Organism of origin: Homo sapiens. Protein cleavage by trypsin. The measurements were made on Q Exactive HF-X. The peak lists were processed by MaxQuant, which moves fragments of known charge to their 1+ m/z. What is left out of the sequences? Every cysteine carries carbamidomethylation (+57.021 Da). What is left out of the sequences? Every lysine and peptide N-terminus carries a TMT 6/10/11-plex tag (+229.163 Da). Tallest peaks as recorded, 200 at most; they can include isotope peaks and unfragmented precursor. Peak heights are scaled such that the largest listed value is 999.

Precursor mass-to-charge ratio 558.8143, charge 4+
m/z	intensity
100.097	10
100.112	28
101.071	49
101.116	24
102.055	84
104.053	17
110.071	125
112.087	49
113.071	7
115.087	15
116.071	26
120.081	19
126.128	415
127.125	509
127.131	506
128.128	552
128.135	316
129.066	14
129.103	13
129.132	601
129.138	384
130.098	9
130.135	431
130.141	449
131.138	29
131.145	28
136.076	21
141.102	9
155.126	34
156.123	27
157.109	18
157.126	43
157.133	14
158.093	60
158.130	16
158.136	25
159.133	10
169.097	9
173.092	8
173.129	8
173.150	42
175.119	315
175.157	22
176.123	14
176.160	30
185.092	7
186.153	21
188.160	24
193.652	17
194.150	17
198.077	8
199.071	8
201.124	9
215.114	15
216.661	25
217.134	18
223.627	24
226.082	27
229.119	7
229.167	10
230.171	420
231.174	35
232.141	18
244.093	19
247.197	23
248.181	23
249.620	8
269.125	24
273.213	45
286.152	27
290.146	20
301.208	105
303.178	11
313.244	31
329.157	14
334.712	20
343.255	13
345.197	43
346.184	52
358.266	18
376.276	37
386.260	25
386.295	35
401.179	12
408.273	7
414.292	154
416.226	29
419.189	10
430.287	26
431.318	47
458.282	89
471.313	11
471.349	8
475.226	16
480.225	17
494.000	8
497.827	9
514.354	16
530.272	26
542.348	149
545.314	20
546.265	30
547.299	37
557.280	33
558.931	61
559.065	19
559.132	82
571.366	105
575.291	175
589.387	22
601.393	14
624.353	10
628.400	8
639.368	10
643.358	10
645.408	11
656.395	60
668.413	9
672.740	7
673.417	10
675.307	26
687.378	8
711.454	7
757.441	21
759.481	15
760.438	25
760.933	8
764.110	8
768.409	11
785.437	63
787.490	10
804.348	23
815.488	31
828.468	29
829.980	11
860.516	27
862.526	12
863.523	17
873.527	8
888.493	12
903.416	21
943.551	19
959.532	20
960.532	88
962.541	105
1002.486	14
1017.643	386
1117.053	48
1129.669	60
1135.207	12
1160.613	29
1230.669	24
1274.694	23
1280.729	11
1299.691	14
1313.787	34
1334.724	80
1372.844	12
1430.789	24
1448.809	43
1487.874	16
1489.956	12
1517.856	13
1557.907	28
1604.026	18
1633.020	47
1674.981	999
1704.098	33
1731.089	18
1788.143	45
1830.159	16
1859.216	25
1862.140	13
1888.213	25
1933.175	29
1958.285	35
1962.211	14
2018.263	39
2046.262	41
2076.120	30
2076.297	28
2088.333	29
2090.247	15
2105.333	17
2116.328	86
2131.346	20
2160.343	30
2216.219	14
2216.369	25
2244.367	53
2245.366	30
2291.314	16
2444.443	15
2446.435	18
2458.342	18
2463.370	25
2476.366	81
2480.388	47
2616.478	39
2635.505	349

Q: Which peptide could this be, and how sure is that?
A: AIQNEISSLKDERDR, 99%

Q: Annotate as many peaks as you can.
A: 101.071 -> Imm-Q | 102.055 -> Imm-E | 112.087 -> Imm-R-17 | 126.128 -> reporter ion | 127.125 -> reporter ion | 127.131 -> reporter ion | 128.128 -> reporter ion | 128.135 -> reporter ion | 129.132 -> reporter ion | 129.138 -> reporter ion | 130.135 -> reporter ion | 130.141 -> reporter ion | 131.138 -> reporter ion | 131.145 -> reporter ion | 157.109 -> y1-18 | 158.093 -> y1-17 | 175.119 -> y1 | 176.123 -> y1 iso1 | 215.114 -> y3-17^2 | 223.627 -> y3^2 | 230.171 -> tag ion | 231.174 -> tag ion iso1 | 273.213 -> a1 | 290.146 -> y2 | 301.208 -> b1 | 386.295 -> a2 | 401.179 -> internal DER | 414.292 -> b2 | 514.354 -> a3 | 542.348 -> b3 | 557.280 -> y4-18 | 575.291 -> y4 | 624.353 -> y8^2 | 628.400 -> a4 | 639.368 -> b4-17 | 656.395 -> b4 | 757.441 -> a5 | 768.409 -> b5-17 | 785.437 -> b5 | 1230.669 -> y8-17 | 1334.724 -> y9 | 1430.789 -> y10-17

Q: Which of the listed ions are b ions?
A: b1, b2, b3, b4 and b5.

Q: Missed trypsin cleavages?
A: The count is 2, after K10 and R13.

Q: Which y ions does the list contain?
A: y1, y2, y3, y4, y8 and y9.

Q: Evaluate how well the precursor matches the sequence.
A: From the calculated m/z, 558.8142, an error of +0.2 ppm follows.